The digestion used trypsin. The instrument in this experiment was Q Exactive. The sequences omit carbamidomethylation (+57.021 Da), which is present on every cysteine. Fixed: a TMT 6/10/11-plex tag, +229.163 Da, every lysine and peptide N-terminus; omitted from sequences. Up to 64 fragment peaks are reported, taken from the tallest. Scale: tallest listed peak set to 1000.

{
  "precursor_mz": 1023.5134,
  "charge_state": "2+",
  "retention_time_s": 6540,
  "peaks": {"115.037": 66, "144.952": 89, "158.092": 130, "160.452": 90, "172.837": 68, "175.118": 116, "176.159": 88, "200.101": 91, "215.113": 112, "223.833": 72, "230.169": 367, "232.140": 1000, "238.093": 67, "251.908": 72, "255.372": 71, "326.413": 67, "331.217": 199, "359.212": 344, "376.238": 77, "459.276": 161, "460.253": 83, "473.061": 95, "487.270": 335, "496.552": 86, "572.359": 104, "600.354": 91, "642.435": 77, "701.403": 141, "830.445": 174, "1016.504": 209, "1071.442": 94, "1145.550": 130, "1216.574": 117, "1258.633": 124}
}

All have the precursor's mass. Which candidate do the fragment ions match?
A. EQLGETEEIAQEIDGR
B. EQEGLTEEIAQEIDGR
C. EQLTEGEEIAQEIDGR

C. Matched fragment ions of the b and y series: 9 for A, 8 for B and 12 for C.

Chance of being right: 0.99
Marked peaks: 175.118 y1, 232.140 y2, 460.253 y4, 1216.574 y11, 359.212 b1, 487.270 b2, 600.354 b3, 701.403 b4, 830.445 b5, 1016.504 b7, 1145.550 b8, 1258.633 b9, 158.092 y1-NH3, 215.113 y2-NH3, 331.217 a1, 459.276 a2, 572.359 a3, 200.101 int. AQ, 230.169 cleaved tag